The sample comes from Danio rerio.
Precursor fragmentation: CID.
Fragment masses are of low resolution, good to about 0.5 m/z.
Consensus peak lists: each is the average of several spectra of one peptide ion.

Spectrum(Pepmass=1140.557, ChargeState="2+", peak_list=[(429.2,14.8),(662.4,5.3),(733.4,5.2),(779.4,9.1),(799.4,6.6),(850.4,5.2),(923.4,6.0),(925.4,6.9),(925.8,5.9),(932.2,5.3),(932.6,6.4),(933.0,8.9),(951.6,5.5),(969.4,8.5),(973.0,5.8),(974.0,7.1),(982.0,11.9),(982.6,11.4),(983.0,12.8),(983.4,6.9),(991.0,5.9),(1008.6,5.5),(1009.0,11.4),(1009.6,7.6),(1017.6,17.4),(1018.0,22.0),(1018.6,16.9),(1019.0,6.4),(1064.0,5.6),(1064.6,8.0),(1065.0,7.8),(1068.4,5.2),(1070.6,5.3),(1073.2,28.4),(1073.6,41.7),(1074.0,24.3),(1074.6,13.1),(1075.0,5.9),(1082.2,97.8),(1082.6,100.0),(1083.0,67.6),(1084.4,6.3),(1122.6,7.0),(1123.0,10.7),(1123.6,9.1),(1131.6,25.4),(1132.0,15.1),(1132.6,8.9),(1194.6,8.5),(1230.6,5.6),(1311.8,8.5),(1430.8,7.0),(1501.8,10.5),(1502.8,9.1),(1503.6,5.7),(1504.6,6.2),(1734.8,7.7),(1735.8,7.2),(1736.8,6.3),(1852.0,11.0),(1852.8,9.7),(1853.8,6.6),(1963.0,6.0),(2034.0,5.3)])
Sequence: LSVEPDGTGLTC(cam)SLASNFLAEV (90%)
Mods: carbamidomethylation on C12 | Formula: C98H158N24O36S | Theoretical neutral mass: 2279.0991 Da | Matched intensity: 17% | Bond coverage: 8 of 21 | Order not shown by the fragments: L1-E4, P5-T8, G9-L10, S13-L14, S16-A20, E21-V22
Assigned peaks:
b4	429.2
y7	779.4
b8	799.4
y8	850.4
b10-H2O	951.6
b10	969.4
b11	1070.6
prec-H2O 2+	1131.6
b12	1230.6
y12	1311.8
b14	1430.8
b15	1501.8
b15 13C	1502.8
y18	1852.0
y18 13C	1852.8
b20	2034.0